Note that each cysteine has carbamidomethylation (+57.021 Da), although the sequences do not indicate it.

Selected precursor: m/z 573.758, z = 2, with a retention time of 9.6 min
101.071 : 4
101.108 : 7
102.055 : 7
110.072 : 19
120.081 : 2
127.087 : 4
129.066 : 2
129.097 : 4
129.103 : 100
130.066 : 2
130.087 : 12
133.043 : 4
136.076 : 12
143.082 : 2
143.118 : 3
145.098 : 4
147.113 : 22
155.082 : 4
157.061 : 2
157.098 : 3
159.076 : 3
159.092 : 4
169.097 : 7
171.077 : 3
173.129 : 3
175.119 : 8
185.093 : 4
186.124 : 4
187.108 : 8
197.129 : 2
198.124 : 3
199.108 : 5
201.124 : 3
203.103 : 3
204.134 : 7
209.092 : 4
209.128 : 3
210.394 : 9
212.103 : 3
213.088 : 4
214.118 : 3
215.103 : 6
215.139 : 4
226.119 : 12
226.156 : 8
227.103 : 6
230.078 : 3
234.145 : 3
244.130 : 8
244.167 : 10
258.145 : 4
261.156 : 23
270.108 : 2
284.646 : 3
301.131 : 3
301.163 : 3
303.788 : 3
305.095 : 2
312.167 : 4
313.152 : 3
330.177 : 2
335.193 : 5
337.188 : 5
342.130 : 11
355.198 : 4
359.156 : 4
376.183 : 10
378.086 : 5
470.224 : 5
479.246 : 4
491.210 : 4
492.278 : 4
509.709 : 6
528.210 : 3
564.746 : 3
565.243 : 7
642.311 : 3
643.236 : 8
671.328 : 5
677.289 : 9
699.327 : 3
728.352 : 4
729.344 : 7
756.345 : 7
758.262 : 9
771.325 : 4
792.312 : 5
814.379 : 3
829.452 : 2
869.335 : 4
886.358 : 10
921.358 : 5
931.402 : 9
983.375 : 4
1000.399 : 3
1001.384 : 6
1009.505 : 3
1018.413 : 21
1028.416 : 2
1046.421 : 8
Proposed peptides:
#1 KPEDWDDNK 99%
Modified residues: none
Backbone bonds with an ion: 8 of 8
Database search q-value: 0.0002
From protein: Calreticulin (LOC116307343, A0A6P8J0L6)
Position in protein: 214-222
Observed mass: 1145.501 Da
Order taken from the database: none
Interpreted peaks: 147.113 y_1; 261.156 y_2; 376.183 y_3; 491.210 y_4; 677.289 y_5; 792.312 y_6; 921.358 y_7; 1018.413 y_8; 509.709 y_8^2; 226.156 b_2; 355.198 b_3; 470.224 b_4; 771.325 b_6; 886.358 b_7; 1000.399 b_8; 129.103 y_1-18; 130.087 y_1-17; 244.130 y_2-17; 359.156 y_3-17; 1001.384 y_8-17; 209.128 b_2-17; 337.188 b_3-18; 227.103 b_4-17^2; 869.335 b_7-17; 983.375 b_8-17; 101.108 a_1; 564.746 parent-18^2; 565.243 parent-17^2; 342.130 internal-PED; 528.210 internal-PEDW; 643.236 internal-PEDWD; 758.262 internal-PEDWDD; 102.055 imm E; 159.092 imm W

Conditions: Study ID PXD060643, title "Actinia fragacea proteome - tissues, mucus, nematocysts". The specimen is from Actinia fragacea. Experimental condition: extract: SDT buffer protein extract, trypsin digest. Protein digestion was performed with trypsin. Fragment spectra were generated by HCD and measured on Q Exactive HF.